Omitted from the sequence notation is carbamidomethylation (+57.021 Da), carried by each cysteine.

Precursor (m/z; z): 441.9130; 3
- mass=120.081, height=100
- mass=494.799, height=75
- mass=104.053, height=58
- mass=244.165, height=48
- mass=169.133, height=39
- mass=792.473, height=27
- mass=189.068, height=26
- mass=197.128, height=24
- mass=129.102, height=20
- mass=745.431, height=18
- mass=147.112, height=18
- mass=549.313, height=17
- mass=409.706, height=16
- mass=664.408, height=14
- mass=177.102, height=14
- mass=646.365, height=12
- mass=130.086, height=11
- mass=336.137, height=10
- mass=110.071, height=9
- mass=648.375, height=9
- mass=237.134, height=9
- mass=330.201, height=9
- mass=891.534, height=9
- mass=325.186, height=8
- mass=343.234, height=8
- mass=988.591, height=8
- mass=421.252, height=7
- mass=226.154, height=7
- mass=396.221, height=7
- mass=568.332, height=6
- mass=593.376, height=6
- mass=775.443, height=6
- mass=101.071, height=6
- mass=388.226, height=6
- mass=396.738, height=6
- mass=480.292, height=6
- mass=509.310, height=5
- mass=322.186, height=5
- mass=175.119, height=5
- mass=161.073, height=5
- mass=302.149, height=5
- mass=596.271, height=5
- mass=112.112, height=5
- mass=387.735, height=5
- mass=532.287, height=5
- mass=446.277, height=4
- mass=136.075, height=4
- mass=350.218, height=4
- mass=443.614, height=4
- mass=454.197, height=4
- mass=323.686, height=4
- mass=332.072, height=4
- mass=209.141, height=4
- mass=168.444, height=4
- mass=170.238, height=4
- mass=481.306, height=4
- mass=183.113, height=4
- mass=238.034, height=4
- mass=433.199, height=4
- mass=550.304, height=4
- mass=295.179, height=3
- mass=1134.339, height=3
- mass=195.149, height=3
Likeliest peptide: MGFPVQAIHVPK, probability 99%
Modifications: none
Precursor mass error: +0.2 ppm
Explained intensity: 81%
Backbone bonds with an ion: 10 of 11
Source protein: Pyrophosphate--fructose 6-phosphate 1-phosphotransferase (pfp, A0A944M957)
Residues whose order the peaks leave open: M1-G2
Assigned peaks:
| m/z | ion |
|---|---|
| 147.112 | y1 |
| 244.165 | y2 |
| 343.234 | y3 |
| 480.292 | y4 |
| 593.376 | y5 |
| 664.408 | y6 |
| 792.473 | y7 |
| 396.738 | y7++ |
| 891.534 | y8 |
| 446.277 | y8++ |
| 988.591 | y9 |
| 494.799 | y9++ |
| 330.201 | y9+++ |
| 568.332 | y10++ |
| 189.068 | b2 |
| 336.137 | b3 |
| 129.102 | y1-H2O |
| 130.086 | y1-NH3 |
| 226.154 | y2-H2O |
| 775.443 | y7-NH3 |
| 388.226 | y7-NH3++ |
| 161.073 | a2 |
| 169.133 | internal PV-CO |
| 197.128 | internal PV |
| 209.141 | internal HV-CO |
| 237.134 | internal HV |
| 302.149 | internal GFP |
| 322.186 | internal AIH |
| 325.186 | internal PVQ |
| 350.218 | internal IHV |
| 396.221 | internal PVQA |
| 421.252 | internal AIHV |
| 509.310 | internal PVQAI |
| 646.365 | internal PVQAIH |
| 101.071 | imm Q |
| 104.053 | imm M |
| 110.071 | imm H |
| 120.081 | imm F |

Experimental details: The sample: organism: Loripes orbiculatus with symbionts (Candidatus Thiodiazotropha taylori, Shewanella sp.); material: gill tissue; setting: intertidal seagrass sediment. Proteolysis was carried out with trypsin. MS2 spectra: HCD, acquired on Q Exactive HF.